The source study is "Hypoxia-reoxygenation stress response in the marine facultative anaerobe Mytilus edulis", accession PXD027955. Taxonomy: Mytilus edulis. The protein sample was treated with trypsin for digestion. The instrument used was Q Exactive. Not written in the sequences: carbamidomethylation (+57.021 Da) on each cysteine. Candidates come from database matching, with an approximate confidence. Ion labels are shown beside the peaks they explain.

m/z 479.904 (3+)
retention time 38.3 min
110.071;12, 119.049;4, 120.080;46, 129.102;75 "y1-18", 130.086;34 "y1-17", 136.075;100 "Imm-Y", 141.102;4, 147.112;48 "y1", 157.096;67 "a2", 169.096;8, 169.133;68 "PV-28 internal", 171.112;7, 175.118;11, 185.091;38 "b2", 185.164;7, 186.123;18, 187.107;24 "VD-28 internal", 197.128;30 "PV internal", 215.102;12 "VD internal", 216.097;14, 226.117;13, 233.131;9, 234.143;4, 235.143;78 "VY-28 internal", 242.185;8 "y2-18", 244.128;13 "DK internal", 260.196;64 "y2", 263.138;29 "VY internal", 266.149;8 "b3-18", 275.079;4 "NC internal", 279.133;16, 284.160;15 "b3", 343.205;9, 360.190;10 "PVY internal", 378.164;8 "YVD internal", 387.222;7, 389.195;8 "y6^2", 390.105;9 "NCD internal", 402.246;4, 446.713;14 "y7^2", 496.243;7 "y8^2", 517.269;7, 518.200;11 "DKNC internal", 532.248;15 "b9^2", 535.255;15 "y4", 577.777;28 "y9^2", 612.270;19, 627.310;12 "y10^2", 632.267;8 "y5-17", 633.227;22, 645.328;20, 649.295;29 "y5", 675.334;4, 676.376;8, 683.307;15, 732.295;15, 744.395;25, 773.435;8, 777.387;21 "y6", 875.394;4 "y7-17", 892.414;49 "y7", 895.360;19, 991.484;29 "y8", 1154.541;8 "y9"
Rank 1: SPVYVDKNCDLK (confidence 0.99)
Mods: only the fixed ones